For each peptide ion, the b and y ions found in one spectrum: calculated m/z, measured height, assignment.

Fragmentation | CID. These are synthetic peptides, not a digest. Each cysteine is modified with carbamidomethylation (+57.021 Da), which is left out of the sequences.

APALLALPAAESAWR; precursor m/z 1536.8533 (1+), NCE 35
- 1465.816 (0.04) [y(14)],
- 1368.763 (1.00) [y(13)],
- 1362.742 (0.04) [b(14)],
- 1297.726 (0.15) [y(12)],
- 1184.642 (0.08) [y(11)],
- 1176.662 (0.03) [b(13)],
- 1105.625 (0.01) [b(12)],
- 1071.558 (0.10) [y(10)],
- 1018.593 (0.03) [b(11)],
- 1000.521 (0.09) [y(9)],
- 889.551 (0.02) [b(10)],
- 887.437 (0.21) [y(8)],
- 818.513 (0.02) [b(9)],
- 790.384 (0.02) [y(7)],
- 747.476 (0.02) [b(8)],
- 719.347 (0.04) [y(6)],
- 650.424 (0.07) [b(7)],
- 648.310 (0.02) [y(5)],
- 537.340 (0.07) [b(6)],
- 519.267 (0.23) [y(4)],
- 466.302 (0.03) [b(5)]

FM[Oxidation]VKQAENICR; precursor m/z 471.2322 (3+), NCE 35
- 1077.540 (0.01) [b(9)],
- 964.456 (0.03) [b(8)],
- 890.415 (0.02) [y(7)],
- 850.413 (0.05) [b(7)],
- 762.356 (0.04) [y(6)],
- 721.370 (0.06) [b(6)],
- 691.319 (0.09) [y(5)],
- 650.333 (0.06) [b(5)],
- 632.810 (0.26) [y(10)^2],
- 619.289 (0.02) [b(10)^2],
- 562.277 (0.52) [y(4)],
- 559.293 (1.00) [y(9)^2],
- 539.273 (0.06) [b(9)^2],
- 522.274 (0.04) [b(4)],
- 509.759 (0.22) [y(8)^2],
- 482.731 (0.06) [b(8)^2],
- 448.234 (0.27) [y(3)],
- 425.710 (0.28) [b(7)^2],
- 394.180 (0.16) [b(3)],
- 381.682 (0.03) [y(6)^2],
- 361.189 (0.08) [b(6)^2],
- 346.163 (0.01) [y(5)^2],
- 335.150 (0.34) [y(2)],
- 325.670 (0.02) [b(5)^2],
- 295.111 (0.23) [b(2)],
- 281.642 (0.04) [y(4)^2],
- 261.641 (0.01) [b(4)^2],
- 224.620 (0.03) [y(3)^2],
- 175.119 (0.03) [y(1)],
- 168.078 (0.01) [y(2)^2]

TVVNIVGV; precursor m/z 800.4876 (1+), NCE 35
- 699.440 (0.01) [y(7)],
- 683.409 (0.58) [b(7)],
- 626.387 (1.00) [b(6)],
- 600.372 (0.14) [y(6)],
- 527.319 (0.67) [b(5)],
- 501.303 (0.06) [y(5)],
- 414.235 (0.08) [b(4)],
- 387.260 (0.01) [y(4)],
- 300.192 (0.01) [b(3)],
- 274.176 (0.01) [y(3)]

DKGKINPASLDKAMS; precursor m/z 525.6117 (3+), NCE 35
- 1338.738 (0.01) [b(13)],
- 1267.700 (0.01) [b(12)],
- 1146.582 (0.01) [y(11)],
- 1139.605 (0.01) [b(11)],
- 1033.498 (0.01) [y(10)],
- 1024.579 (0.01) [b(10)],
- 919.455 (0.03) [y(9)],
- 911.495 (0.02) [b(9)],
- 824.462 (0.05) [b(8)],
- 822.403 (0.04) [y(8)],
- 753.425 (0.09) [b(7)],
- 751.365 (0.96) [y(7)],
- 735.393 (0.69) [b(14)^2],
- 730.401 (0.01) [y(14)^2],
- 669.872 (0.22) [b(13)^2],
- 666.353 (0.39) [y(13)^2],
- 664.333 (0.25) [y(6)],
- 656.373 (0.15) [b(6)],
- 634.354 (0.12) [b(12)^2],
- 570.306 (0.12) [b(11)^2],
- 551.249 (0.21) [y(5)],
- 542.330 (0.04) [b(5)],
- 517.253 (1.00) [y(10)^2],
- 512.793 (0.05) [b(10)^2],
- 460.231 (0.15) [y(9)^2],
- 456.251 (0.15) [b(9)^2],
- 436.222 (0.09) [y(4)],
- 429.246 (0.06) [b(4)],
- 412.735 (0.81) [b(8)^2],
- 411.705 (0.03) [y(8)^2],
- 377.216 (0.04) [b(7)^2],
- 376.186 (0.02) [y(7)^2],
- 332.670 (0.05) [y(6)^2],
- 308.127 (0.01) [y(3)],
- 301.151 (0.03) [b(3)],
- 276.128 (0.01) [y(5)^2],
- 244.129 (0.06) [b(2)],
- 237.090 (0.05) [y(2)],
- 215.126 (0.02) [b(4)^2]

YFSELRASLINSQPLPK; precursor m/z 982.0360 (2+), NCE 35
- 1816.959 (0.01) [b(16)],
- 1800.001 (0.01) [y(16)],
- 1719.906 (0.90) [b(15)],
- 1652.933 (0.01) [y(15)],
- 1606.822 (0.01) [b(14)],
- 1565.901 (0.01) [y(14)],
- 1509.770 (1.00) [b(13)],
- 1436.858 (0.02) [y(13)],
- 1381.711 (0.15) [b(12)],
- 1323.774 (0.02) [y(12)],
- 1294.679 (0.16) [b(11)],
- 1180.636 (0.49) [b(10)],
- 1167.673 (0.12) [y(11)],
- 1096.636 (0.07) [y(10)],
- 1067.552 (0.23) [b(9)],
- 1009.604 (0.05) [y(9)],
- 954.468 (0.52) [b(8)],
- 908.983 (0.05) [b(16)^2],
- 896.520 (0.16) [y(8)],
- 867.436 (0.10) [b(7)],
- 860.457 (0.07) [b(15)^2],
- 826.970 (0.13) [y(15)^2],
- 803.915 (0.10) [b(14)^2],
- 796.399 (0.14) [b(6)],
- 783.454 (0.31) [y(14)^2],
- 783.436 (0.31) [y(7)],
- 755.388 (0.06) [b(13)^2],
- 718.933 (0.34) [y(13)^2],
- 691.359 (0.05) [b(12)^2],
- 669.393 (0.08) [y(6)],
- 662.391 (0.02) [y(12)^2],
- 647.843 (0.03) [b(11)^2],
- 640.298 (0.04) [b(5)],
- 584.340 (0.03) [y(11)^2],
- 582.361 (0.03) [y(5)],
- 548.822 (0.01) [y(10)^2],
- 534.280 (0.04) [b(9)^2],
- 527.214 (0.01) [b(4)],
- 505.306 (0.01) [y(9)^2],
- 454.302 (0.32) [y(4)],
- 398.171 (0.02) [b(3)],
- 357.250 (0.02) [y(3)],
- 311.139 (0.01) [b(2)]

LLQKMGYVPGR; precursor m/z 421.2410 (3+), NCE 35
- 933.523 (0.02) [b(8)],
- 834.454 (0.05) [b(7)],
- 779.387 (0.01) [y(7)],
- 671.391 (0.01) [b(6)],
- 648.346 (0.01) [y(6)],
- 614.369 (0.01) [b(5)],
- 591.325 (0.01) [y(5)],
- 574.816 (0.10) [y(10)^2],
- 544.302 (0.01) [b(10)^2],
- 518.274 (1.00) [y(9)^2],
- 515.791 (0.02) [b(9)^2],
- 483.329 (0.01) [b(4)],
- 467.265 (0.14) [b(8)^2],
- 454.245 (0.07) [y(8)^2],
- 428.262 (0.03) [y(4)],
- 417.731 (0.01) [b(7)^2],
- 390.197 (0.01) [y(7)^2],
- 355.234 (0.02) [b(3)],
- 336.199 (0.01) [b(6)^2],
- 329.193 (0.37) [y(3)],
- 307.688 (0.01) [b(5)^2],
- 296.166 (0.01) [y(5)^2],
- 242.168 (0.01) [b(4)^2],
- 232.140 (0.02) [y(2)],
- 227.175 (0.12) [b(2)],
- 214.634 (0.01) [y(4)^2],
- 175.119 (0.01) [y(1)],
- 165.100 (0.04) [y(3)^2]

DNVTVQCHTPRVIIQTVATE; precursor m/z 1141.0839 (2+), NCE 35
- 1962.023 (0.01) [b(17)],
- 1953.022 (0.01) [y(17)],
- 1851.974 (0.02) [y(16)],
- 1761.906 (0.04) [b(15)],
- 1752.906 (0.07) [y(15)],
- 1633.848 (0.16) [b(14)],
- 1624.848 (0.07) [y(14)],
- 1520.764 (0.15) [b(13)],
- 1464.817 (0.12) [y(13)],
- 1407.680 (0.09) [b(12)],
- 1327.758 (0.22) [y(12)],
- 1308.611 (0.06) [b(11)],
- 1226.710 (0.46) [y(11)],
- 1152.510 (0.01) [b(10)],
- 1129.658 (0.05) [y(10)],
- 1083.570 (1.00) [y(19)^2],
- 1067.557 (0.59) [b(19)^2],
- 1055.458 (0.41) [b(9)],
- 1026.549 (0.11) [y(18)^2],
- 1017.033 (0.54) [b(18)^2],
- 981.515 (0.28) [b(17)^2],
- 977.015 (0.11) [y(17)^2],
- 973.556 (0.10) [y(9)],
- 954.410 (0.19) [b(8)],
- 931.981 (0.33) [b(16)^2],
- 926.491 (0.11) [y(16)^2],
- 881.457 (0.29) [b(15)^2],
- 876.957 (0.03) [y(15)^2],
- 874.488 (0.11) [y(8)],
- 817.428 (0.17) [b(14)^2],
- 817.351 (0.17) [b(7)],
- 761.404 (0.12) [y(7)],
- 760.886 (0.12) [b(13)^2],
- 704.344 (0.03) [b(12)^2],
- 664.383 (0.03) [y(12)^2],
- 657.320 (0.03) [b(6)],
- 654.809 (0.05) [b(11)^2],
- 648.320 (0.05) [y(6)],
- 565.332 (0.02) [y(10)^2],
- 529.262 (0.02) [b(5)],
- 520.261 (0.02) [y(5)],
- 430.193 (0.02) [b(4)],
- 419.214 (0.01) [y(4)],
- 329.146 (0.01) [b(3)]

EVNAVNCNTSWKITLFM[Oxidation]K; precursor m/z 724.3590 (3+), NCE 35
- 1544.760 (0.01) [y(12)],
- 1384.729 (0.01) [y(11)],
- 1275.542 (0.01) [b(11)],
- 1169.639 (0.01) [y(9)],
- 1089.463 (0.01) [b(10)],
- 1082.607 (0.01) [y(8)],
- 1012.982 (0.01) [b(17)^2],
- 1002.431 (0.01) [b(9)],
- 971.979 (0.31) [y(16)^2],
- 939.464 (0.01) [b(16)^2],
- 914.958 (0.15) [y(15)^2],
- 901.383 (0.01) [b(8)],
- 896.527 (0.01) [y(7)],
- 879.439 (0.45) [y(14)^2],
- 865.930 (0.01) [b(15)^2],
- 829.905 (1.00) [y(13)^2],
- 809.388 (0.01) [b(14)^2],
- 787.340 (0.01) [b(7)],
- 772.884 (0.14) [y(12)^2],
- 768.432 (0.01) [y(6)],
- 758.864 (0.01) [b(13)^2],
- 702.322 (0.01) [b(12)^2],
- 692.868 (0.03) [y(11)^2],
- 655.348 (0.03) [y(5)],
- 635.847 (0.02) [y(10)^2],
- 627.310 (0.01) [b(6)],
- 585.323 (0.03) [y(9)^2],
- 554.301 (0.02) [y(4)],
- 541.807 (0.01) [y(8)^2],
- 513.267 (0.03) [b(5)],
- 448.767 (0.02) [y(7)^2],
- 441.217 (0.01) [y(3)],
- 414.198 (0.02) [b(4)],
- 343.161 (0.01) [b(3)],
- 328.178 (0.01) [y(5)^2],
- 294.148 (0.01) [y(2)],
- 277.654 (0.01) [y(4)^2],
- 229.118 (0.01) [b(2)]

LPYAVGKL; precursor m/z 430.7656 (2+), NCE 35
- 747.440 (0.20) [y(7)],
- 729.429 (0.15) [b(7)],
- 650.387 (0.34) [y(6)],
- 601.334 (0.07) [b(6)],
- 544.313 (0.07) [b(5)],
- 487.324 (0.17) [y(5)],
- 445.245 (0.03) [b(4)],
- 416.287 (0.14) [y(4)],
- 374.224 (1.00) [y(7)^2],
- 374.207 (1.00) [b(3)],
- 325.697 (0.11) [y(6)^2],
- 317.218 (0.14) [y(3)],
- 260.197 (0.03) [y(2)],
- 244.166 (0.01) [y(5)^2],
- 211.144 (0.10) [b(2)],
- 132.102 (0.06) [y(1)]

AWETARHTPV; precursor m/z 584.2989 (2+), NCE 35
- 953.459 (1.00) [b(8)],
- 910.474 (0.40) [y(8)],
- 852.411 (0.25) [b(7)],
- 781.432 (0.25) [y(7)],
- 715.352 (0.12) [b(6)],
- 680.384 (0.10) [y(6)],
- 609.347 (0.06) [y(5)],
- 559.251 (0.02) [b(5)],
- 548.780 (0.11) [y(9)^2],
- 525.759 (0.14) [b(9)^2],
- 488.214 (0.03) [b(4)],
- 477.233 (0.51) [b(8)^2],
- 455.741 (0.32) [y(8)^2],
- 453.246 (0.04) [y(4)],
- 426.709 (0.05) [b(7)^2],
- 391.219 (0.03) [y(7)^2],
- 387.166 (0.04) [b(3)],
- 358.180 (0.01) [b(6)^2],
- 316.187 (0.12) [y(3)],
- 305.177 (0.01) [y(5)^2],
- 258.124 (0.21) [b(2)],
- 215.139 (0.67) [y(2)]